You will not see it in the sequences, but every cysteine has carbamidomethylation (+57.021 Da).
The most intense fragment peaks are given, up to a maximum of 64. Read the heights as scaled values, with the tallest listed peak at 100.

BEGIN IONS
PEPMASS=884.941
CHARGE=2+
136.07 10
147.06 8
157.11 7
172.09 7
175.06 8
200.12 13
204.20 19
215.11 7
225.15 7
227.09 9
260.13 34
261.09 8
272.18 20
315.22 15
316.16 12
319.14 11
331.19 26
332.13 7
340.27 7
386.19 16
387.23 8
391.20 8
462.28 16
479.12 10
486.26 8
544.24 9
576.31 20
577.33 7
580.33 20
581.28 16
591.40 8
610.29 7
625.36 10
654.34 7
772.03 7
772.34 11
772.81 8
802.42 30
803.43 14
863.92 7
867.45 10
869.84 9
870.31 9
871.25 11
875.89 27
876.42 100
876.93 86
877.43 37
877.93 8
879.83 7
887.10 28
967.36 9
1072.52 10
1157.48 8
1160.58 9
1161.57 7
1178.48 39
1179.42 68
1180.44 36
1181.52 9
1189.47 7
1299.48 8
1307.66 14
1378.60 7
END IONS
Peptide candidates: none found

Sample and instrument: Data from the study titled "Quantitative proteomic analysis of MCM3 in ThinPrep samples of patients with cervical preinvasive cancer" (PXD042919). The sample under study is from Homo sapiens. The sample: material: cervical cytology cells (ThinPrep liquid-based sample); method: Orbitrap Fusion, DDA. The enzyme used for digestion was trypsin. Low-resolution MS/MS; allow 0.5 m/z on fragment masses.